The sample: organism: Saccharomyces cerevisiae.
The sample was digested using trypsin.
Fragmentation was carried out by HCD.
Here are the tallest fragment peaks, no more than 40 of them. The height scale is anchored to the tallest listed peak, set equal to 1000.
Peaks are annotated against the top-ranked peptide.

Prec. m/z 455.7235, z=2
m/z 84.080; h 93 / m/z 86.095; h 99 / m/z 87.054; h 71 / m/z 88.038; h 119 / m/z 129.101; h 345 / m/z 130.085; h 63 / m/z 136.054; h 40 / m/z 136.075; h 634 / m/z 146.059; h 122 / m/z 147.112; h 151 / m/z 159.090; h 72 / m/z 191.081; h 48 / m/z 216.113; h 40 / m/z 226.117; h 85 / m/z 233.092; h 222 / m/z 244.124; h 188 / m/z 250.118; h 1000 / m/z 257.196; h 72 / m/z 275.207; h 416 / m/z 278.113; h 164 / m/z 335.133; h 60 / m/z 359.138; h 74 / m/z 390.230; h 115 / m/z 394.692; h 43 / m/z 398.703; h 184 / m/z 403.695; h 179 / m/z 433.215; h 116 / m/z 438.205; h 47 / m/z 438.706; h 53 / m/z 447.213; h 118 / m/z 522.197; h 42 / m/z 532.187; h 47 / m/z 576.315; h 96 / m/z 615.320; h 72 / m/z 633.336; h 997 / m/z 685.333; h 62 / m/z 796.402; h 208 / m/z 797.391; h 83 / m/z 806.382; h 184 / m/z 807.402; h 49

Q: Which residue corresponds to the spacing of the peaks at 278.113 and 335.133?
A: Spacing 57.020 -> glycine (G), residue mass 57.021.

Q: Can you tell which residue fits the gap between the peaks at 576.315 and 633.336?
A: Peak-to-peak difference 57.021; matches glycine (G), residue mass 57.021.

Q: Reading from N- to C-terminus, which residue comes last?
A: K, lysine.

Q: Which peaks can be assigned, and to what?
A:
y1 147.112
y2 275.207
y3 390.230
y4 576.315
y5 633.336
y6 796.402
y6++ 398.703
b2 278.113
b3 335.133
y1-H2O 129.101
y1-NH3 130.085
y2-H2O 257.196
y5-H2O 615.320
a1 87.054
a2 250.118
precursor-NH3++ 447.213
internal-YGWD 522.197
imm(K-NH3) 84.080
imm(D) 88.038
imm(Y) 136.075
imm(W) 159.090

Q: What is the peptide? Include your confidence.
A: NYGWDKK, confident, 99%

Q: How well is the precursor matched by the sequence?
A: Error -2.2 ppm vs. calculated m/z 455.7245.

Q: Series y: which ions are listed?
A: y1, y2, y3, y4, y5 and y6.

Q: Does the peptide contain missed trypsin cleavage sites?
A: Number missed: 1, directly after K6.